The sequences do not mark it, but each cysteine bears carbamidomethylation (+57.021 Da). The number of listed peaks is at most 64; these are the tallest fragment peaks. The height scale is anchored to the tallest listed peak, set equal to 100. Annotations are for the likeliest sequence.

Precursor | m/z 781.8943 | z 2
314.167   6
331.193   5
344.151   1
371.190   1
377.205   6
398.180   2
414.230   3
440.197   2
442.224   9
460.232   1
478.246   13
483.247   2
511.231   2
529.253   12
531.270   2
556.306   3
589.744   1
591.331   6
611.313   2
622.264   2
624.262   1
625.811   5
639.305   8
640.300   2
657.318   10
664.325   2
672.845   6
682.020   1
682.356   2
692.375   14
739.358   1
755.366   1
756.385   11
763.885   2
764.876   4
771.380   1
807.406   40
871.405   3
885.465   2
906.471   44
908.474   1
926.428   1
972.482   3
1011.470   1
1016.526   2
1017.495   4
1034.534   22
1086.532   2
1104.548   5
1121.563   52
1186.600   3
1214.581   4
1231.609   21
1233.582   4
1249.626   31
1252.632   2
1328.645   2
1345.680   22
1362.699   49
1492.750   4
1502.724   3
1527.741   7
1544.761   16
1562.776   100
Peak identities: 377.205 y3+, 478.246 y4+, 591.331 y5+, 692.375 y6+, 807.406 y7+, 906.471 y8+, 1034.534 y9+, 1121.563 y10+, 1249.626 y11+, 1362.699 y12+, 314.167 b3+, 442.224 b4+, 529.253 b5+, 657.318 b6+, 756.385 b7+, 871.405 b8+, 972.482 b9+, 1186.600 b11+, 460.232 y4-H2O+, 1016.526 y9-H2O+, 1017.495 y9-NH3+, 1104.548 y10-NH3+, 1231.609 y11-H2O+, 1345.680 y12-NH3+, 672.845 y12-H2O++, 639.305 b6-H2O+, 640.300 b6-NH3+, 739.358 b7-NH3+, 414.230 a4+, 1562.776 prec+, 371.190 int(ELQ)
Top hit: AELQSQVDTLTTEK
How sure: firm
Not ruled out: none
Elemental formula: C65H111N17O27
Bond coverage: 10 of 13
Cleavage: one end was not made by the enzyme
Order taken from the database: A1-E2, T12-K14

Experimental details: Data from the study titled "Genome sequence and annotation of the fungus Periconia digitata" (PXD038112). Material from Periconia digitata was analysed. Conditions of this sample: strain: Y3 (CNCM I-4278); material: mycelium. Peptides were produced with trypsin as the protease. Which instrument? timsTOF Pro.